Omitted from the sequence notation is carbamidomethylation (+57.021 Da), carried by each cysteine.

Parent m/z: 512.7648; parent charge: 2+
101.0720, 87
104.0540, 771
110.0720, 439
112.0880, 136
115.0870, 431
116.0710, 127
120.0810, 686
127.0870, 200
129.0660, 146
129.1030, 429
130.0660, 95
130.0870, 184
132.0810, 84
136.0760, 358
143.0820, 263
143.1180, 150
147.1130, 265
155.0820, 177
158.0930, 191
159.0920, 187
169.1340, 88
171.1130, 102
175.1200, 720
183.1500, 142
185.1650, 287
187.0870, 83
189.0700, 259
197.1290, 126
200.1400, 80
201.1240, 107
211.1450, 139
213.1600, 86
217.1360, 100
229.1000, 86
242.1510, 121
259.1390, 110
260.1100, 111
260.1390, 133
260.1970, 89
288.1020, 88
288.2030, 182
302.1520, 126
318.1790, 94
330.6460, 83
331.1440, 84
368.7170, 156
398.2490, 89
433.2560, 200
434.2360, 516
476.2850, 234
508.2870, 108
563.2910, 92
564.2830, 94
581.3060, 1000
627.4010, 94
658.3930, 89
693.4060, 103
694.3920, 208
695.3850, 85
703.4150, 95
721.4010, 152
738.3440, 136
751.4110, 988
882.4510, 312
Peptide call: AAMGLFGTTR
Posterior probability: 0.99
Molecular formula: C44H73N13O13S | Precursor mass error: -2.1 ppm | Backbone bonds with an ion: 6 of 9 | From protein: Thiamine pyrophosphokinase (NCU08029, Q7SAL2)
Explained peaks: 104.0540 is Imm-M | 112.0880 is Imm-R-NH3 | 115.0870 is a2 | 120.0810 is Imm-F | 143.0820 is b2 | 143.1180 is int GL-CO | 158.0930 is y1-NH3 | 171.1130 is int GL | 175.1200 is y1 | 189.0700 is int MG | 259.1390 is y2-NH3 | 302.1520 is int MGL | 331.1440 is b4 | 434.2360 is y4 | 563.2910 is y5-H2O | 564.2830 is y5-NH3 | 581.3060 is y5 | 694.3920 is y6 | 751.4110 is y7 | 882.4510 is y8

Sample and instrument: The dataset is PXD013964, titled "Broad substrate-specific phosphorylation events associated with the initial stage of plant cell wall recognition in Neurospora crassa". Species: Neurospora crassa. Experimental condition: strain: FGSC 2489; genotype: wild type; medium: Vogel's salts, pre-grown on 2% sucrose; treatment: cellobiose; dose: 0.5%; time: 2 minute. The protease used was trypsin. The mass spectrometer used for acquisition was Q Exactive.